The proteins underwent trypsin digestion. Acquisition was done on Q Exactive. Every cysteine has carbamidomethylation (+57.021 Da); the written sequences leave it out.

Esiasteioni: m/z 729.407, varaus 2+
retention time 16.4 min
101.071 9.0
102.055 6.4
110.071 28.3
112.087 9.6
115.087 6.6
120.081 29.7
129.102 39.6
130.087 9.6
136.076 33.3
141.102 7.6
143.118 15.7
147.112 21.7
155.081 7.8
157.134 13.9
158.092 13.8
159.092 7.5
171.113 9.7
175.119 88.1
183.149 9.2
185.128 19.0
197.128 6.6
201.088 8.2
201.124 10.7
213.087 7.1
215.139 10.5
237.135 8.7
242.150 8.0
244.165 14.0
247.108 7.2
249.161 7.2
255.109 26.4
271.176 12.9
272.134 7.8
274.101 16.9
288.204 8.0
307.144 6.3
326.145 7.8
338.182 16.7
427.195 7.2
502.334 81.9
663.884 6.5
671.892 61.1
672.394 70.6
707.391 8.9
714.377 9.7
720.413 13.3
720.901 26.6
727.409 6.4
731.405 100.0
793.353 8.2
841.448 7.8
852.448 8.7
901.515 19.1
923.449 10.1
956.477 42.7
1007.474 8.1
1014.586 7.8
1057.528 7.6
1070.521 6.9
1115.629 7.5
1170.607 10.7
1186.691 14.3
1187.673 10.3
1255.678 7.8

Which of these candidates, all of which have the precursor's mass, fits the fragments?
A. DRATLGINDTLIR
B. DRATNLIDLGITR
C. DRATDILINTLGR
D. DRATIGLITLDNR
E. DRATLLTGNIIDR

A = DRATLGINDTLIR.

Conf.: 99%
Assignments: 175.119 y1+, 288.204 y2+, 502.334 y4+, 731.405 y6+, 901.515 y8+, 1014.586 y9+, 1115.629 y10+, 1186.691 y11+, 671.892 y12++, 272.134 b2+, 727.409 b7+, 841.448 b8+, 956.477 b9+, 1057.528 b10+, 1170.607 b11+, 158.092 y1-NH3+, 271.176 y2-NH3+, 714.377 y6-NH3+, 255.109 b2-NH3+, 326.145 b3-NH3+, 427.195 b4-NH3+, 720.413 parent-H2O++, 720.901 parent-NH3++, 143.118 int. LG-CO, 171.113 int. LG, 197.128 int. TL-H2O, 215.139 int. TL, 112.087 imm. R-NH3, 672.394 y12++ M+1